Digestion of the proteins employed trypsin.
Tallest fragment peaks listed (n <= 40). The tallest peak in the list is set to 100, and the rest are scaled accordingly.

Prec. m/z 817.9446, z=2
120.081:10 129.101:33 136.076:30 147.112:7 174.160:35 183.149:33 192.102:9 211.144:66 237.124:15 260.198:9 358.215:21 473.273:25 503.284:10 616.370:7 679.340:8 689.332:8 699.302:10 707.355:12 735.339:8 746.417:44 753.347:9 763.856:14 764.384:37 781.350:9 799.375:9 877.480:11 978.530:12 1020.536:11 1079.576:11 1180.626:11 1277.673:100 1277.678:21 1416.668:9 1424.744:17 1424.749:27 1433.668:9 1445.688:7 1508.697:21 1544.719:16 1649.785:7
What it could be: {"PLFPTTTIGSFPQTK": "near certain"}
Molecular formula: C77H119N17O22
Peak identities: 147.112 [y1]; 473.273 [y4]; 764.384 [y7]; 877.480 [y8]; 978.530 [y9]; 1079.576 [y10]; 1180.626 [y11]; 1277.673 [y12]; 1424.744 [y13]; 211.144 [b2]; 358.215 [b3]; 129.101 [y1-H2O]; 183.149 [a2]; 120.081 [Imm-F]